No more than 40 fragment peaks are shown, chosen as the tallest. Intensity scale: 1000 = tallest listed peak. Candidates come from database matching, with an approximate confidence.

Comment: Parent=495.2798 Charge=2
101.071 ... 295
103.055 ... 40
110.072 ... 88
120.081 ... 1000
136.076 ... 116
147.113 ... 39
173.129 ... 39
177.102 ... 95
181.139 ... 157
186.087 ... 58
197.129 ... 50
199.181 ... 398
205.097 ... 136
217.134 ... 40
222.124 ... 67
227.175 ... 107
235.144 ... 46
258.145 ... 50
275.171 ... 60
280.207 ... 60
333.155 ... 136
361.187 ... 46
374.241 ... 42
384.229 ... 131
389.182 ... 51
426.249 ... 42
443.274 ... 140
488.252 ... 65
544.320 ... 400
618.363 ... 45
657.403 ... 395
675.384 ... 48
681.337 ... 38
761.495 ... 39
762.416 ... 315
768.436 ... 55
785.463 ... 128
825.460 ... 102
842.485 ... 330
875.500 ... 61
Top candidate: FGQLTYVR(+6.02) - 99%
Mods: a heavy SILAC label on R8
Chemical formula: C40[13C]6H70N12O12
Precursor mass error: +1.3 ppm
Intensity explained: 68%
Bonds covered: 7 of 7
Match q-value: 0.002
Protein: Elongation factor G, mitochondrial (GFM1, Q96RP9)
Location: 365-372
Measured neutral mass: 988.545 Da
Residues the ladder does not order: none
Fragment assignments: 101.071 -> imm(Q), 120.081 -> imm(F), 136.076 -> imm(Y), 177.102 -> a2+, 181.139 -> y1+, 186.087 -> internal-GQ, 205.097 -> b2+, 280.207 -> y2+, 333.155 -> b3+, 384.229 -> y6-H2O++, 426.249 -> y3-NH3+, 443.274 -> y3+, 544.320 -> y4+, 657.403 -> y5+, 768.436 -> y6-NH3+, 785.463 -> y6+, 825.460 -> y7-NH3+, 842.485 -> y7+

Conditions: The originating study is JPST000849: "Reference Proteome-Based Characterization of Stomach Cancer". The sample comes from Homo sapiens. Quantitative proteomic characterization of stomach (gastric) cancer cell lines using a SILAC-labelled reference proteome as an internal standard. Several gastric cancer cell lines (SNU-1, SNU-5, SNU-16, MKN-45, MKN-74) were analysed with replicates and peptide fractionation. Recorded for this sample: strain: SNU-1; material: cells; health: stomach cancer; fraction: fraction 7. Digestion was done with trypsin. Spectra from Q Exactive, fragmentation method HCD.